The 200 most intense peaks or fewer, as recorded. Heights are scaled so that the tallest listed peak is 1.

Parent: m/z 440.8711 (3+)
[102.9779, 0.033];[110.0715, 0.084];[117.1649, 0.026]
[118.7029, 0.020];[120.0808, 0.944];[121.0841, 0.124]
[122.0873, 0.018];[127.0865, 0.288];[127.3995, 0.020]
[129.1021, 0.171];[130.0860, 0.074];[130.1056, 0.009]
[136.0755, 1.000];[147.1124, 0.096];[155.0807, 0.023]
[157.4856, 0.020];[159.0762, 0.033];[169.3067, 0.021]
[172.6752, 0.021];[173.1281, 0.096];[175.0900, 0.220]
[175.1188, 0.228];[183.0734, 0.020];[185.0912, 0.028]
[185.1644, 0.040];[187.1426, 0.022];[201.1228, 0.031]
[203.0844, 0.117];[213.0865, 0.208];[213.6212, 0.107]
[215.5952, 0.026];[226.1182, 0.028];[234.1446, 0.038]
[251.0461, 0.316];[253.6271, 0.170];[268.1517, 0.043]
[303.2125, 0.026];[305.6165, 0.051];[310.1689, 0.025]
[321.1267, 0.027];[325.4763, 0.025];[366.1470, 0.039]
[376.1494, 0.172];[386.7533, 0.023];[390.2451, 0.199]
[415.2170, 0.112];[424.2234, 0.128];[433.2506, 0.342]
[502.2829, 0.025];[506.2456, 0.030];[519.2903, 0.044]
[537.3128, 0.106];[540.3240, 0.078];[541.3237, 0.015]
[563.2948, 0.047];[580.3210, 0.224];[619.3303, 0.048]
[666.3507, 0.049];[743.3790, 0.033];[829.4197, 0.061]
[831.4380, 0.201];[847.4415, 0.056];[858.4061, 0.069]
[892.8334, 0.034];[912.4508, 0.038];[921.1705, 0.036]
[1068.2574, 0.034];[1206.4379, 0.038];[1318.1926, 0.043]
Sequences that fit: {"AMYPDYFSK[Carbamyl]R": "probable"}
Modified residues: carbamylation on K9
Mass error: -4.1 ppm
Cleavages seen: 7 of 9
Organism: Mus musculus
Peak identities: 136.0755 immonium Y, 120.0808 immonium F, 433.2506 y3, 175.1188 y1, 580.3210 y4, 175.0900 a2, 213.0865 internal PD, 376.1494 internal YPD, 121.0841 immonium F+i, 203.0844 b2, 858.4061 y6, 563.2948 y4-NH3, 366.1470 b3, 743.3790 y5, 185.0912 internal PD-CO, 122.0873 immonium F+2i

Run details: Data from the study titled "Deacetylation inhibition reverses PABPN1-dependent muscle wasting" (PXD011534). The analysed material came from Mus musculus. Conditions of this sample: genotype: PABPN1 knockdown (shRNA); extract: acetyl-lysine peptide enrichment. Cleavage enzyme: trypsin. The instrument was Q Exactive.